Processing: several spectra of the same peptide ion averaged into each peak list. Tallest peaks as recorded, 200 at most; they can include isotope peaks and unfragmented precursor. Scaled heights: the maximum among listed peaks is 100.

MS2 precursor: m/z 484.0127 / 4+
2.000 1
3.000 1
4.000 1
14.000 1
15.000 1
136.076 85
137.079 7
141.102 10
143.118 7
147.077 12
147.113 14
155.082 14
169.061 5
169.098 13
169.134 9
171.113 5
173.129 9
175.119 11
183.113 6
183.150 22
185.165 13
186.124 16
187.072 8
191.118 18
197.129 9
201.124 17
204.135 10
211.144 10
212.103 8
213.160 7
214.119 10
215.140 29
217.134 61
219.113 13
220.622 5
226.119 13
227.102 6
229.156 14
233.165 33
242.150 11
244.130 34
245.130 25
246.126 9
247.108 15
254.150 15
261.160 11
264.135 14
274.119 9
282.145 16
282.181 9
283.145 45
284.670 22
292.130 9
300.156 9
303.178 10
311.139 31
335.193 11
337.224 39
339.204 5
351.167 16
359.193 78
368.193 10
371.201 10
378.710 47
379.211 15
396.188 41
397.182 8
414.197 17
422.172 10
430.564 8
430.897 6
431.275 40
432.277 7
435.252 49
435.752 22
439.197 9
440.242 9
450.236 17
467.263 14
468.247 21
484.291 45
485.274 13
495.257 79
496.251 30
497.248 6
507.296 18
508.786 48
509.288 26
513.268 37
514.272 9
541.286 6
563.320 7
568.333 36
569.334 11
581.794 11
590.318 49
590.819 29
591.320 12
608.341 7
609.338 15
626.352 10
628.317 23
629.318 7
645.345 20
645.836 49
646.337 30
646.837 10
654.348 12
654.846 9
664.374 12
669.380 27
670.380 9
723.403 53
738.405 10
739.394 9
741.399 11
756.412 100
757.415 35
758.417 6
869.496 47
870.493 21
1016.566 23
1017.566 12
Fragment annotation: 147.113 y1 +K | 431.275 y4 +GAR | 568.333 y5 +H | 284.670 y5 2+ | 669.380 y6 +T | 335.193 y6 2+ | 756.412 y7 +S | 378.710 y7 2+ | 869.496 y8 +I | 435.252 y8 2+ | 1016.566 y9 +F | 508.786 y9 2+ | 590.318 y10 2+ +Y | 654.348 y11 2+ +Q | 187.072 b2 +EG | 300.156 b3 +L | 414.197 b4 +N | 513.268 b5 +V | 626.352 b6 +L | 738.405 y7-H2O | 645.345 y11-H2O 2+ | 645.836 y11-NH3 2+ | 169.061 b2-H2O | 282.145 b3-H2O | 396.188 b4-H2O | 495.257 b5-H2O | 608.341 b6-H2O | 485.274 a5 | 143.118 internal GL-CO | 171.113 internal GL | 173.129 internal IS-CO | 183.113 internal IS-H2O | 185.165 internal VL-CO | 186.124 internal NV-CO | 201.124 internal IS | 213.160 internal VL | 214.119 internal NV | 233.165 internal FI-CO | 242.150 internal LQ | 261.160 internal FI | 264.135 internal QY-CO | 283.145 internal YF-CO | 292.130 internal QY | 311.139 internal YF | 439.197 internal QYF | 136.076 imm Y | 137.079 imm Y M+1 | 379.211 y7 2+ M+1 | 432.277 y4 M+1 | 435.752 y8 2+ M+1 | 496.251 b5-H2O M+1 | 497.248 b5-H2O M+2 | 509.288 y9 2+ M+1 | 514.272 b5 M+1 | 569.334 y5 M+1 | 590.819 y10 2+ M+1 | 591.320 y10 2+ M+2 | 646.337 y11-NH3 2+ M+1 | 646.837 y11-NH3 2+ M+2 | 654.846 y11 2+ M+1 | 670.380 y6 M+1 | 757.415 y7 M+1 | 758.417 y7 M+2 | 870.493 y8 M+1 | 1017.566 y9 M+1
Sequence: EGLNVLQYFISTHGARK, 99%
PTMs: none; Elemental formula: C87H137N25O25; Calculated monoisotopic mass: 1932.0217 Da; From protein: DNA-directed RNA polymerase subunit beta' (rpoC, P0A8T7); Protein positions: 765-781; Organism: Escherichia coli; Residues the ladder does not order: E1-G2, G14-R16

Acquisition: The sample originates from Escherichia coli. MS/MS fragmentation: HCD.